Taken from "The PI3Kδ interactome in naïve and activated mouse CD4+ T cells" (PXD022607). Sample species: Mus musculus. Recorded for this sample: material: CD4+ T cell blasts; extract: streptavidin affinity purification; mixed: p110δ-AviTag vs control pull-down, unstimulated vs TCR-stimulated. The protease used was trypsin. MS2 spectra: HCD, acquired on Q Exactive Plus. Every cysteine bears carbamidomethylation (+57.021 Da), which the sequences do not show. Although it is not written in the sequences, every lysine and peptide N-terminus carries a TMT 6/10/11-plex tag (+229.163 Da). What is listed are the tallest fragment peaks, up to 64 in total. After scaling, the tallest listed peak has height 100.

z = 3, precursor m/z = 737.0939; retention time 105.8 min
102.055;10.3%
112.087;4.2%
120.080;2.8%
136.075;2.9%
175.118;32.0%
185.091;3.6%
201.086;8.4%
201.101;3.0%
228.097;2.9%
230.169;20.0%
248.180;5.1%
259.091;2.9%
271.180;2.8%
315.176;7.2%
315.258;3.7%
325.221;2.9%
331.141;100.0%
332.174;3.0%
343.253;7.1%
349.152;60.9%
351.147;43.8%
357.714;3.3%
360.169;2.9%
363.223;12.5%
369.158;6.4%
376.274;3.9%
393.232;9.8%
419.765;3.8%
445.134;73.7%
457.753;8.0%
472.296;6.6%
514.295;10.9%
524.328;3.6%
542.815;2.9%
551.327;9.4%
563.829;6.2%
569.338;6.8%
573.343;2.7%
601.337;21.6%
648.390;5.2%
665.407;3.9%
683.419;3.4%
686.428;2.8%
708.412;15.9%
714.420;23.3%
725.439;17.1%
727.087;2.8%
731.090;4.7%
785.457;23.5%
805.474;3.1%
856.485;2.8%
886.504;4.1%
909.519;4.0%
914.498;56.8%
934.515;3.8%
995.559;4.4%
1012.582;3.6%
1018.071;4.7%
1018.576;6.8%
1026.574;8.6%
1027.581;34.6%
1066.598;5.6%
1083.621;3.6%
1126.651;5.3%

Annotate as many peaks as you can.
imm(E) 102.06, imm(R-NH3) 112.09, y1 175.12, whole tag 230.17, y4++ 271.18, a1 315.26, b1 343.25, y6++ 363.22, y7++ 419.77, b2 472.30, y4-NH3 524.33, internal PSPLR 551.33, a3 573.34, b3 601.34, y12++ 648.39, a4 686.43, y6-NH3 708.41, b4 714.42, y6 725.44, precursor-H2O+++ 731.09, b5 785.46, a6 886.50, b6 914.50, y9-NH3 995.56, y9 1012.58, b17++ 1018.07, b17++ isotope 1018.58, b7 1027.58, y10-NH3 1066.60, y10 1083.62, b8 1126.65

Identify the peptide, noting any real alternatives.
LEEIAELVASSLPSPLRR (99%)

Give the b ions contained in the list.
b1, b2, b3, b4, b5, b6, b7, b8 and b17.

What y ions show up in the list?
y1, y4, y6, y7, y9, y10 and y12.

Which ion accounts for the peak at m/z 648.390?
The peak at m/z 648.390 comes from y12++, that is, the last 12 residues (LVASSLPSPLRR), charge 2+.

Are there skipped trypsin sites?
1 left uncut: after R17.